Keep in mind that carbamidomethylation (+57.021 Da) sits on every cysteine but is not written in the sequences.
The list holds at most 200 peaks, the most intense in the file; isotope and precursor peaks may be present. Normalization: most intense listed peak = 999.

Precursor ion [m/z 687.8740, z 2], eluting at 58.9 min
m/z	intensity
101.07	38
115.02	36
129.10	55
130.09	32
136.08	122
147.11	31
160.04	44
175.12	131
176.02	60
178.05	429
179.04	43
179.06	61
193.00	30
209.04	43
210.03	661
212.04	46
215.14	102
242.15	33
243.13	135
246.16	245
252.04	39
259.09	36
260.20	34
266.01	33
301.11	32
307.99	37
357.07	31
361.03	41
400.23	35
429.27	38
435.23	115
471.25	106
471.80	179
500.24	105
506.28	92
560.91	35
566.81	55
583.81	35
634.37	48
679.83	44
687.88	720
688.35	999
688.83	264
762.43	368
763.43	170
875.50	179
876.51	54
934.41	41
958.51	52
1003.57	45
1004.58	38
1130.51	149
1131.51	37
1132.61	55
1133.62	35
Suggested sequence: IEEQLGAKAPYR
Match confidence: 0.99
Mods: none; Calculated monoisotopic mass: 1373.7303 Da; Error: +2.3 ppm; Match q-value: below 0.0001; Protein: Enolase (eno, Q9HXZ5); Position in protein: 411-422; Taxon: Pseudomonas aeruginosa
Peak identities:
101.07 Q immonium
136.08 Y immonium
175.12 y1
215.14 a2
242.15 int. LGA
243.13 b2
435.23 y3
500.24 b4
506.28 y4
566.81 y10^2
634.37 y5
762.43 y7
763.43 y7+i
875.50 y8
1003.57 y9
1132.61 y10

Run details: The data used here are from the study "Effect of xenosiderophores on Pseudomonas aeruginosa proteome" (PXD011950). The biological source of the sample is Pseudomonas aeruginosa PAO1. Sample conditions: strain: PAO1; material: cell lysate; medium: iron-starvation medium. Cleavage enzyme: trypsin. Source instrument: Q Exactive.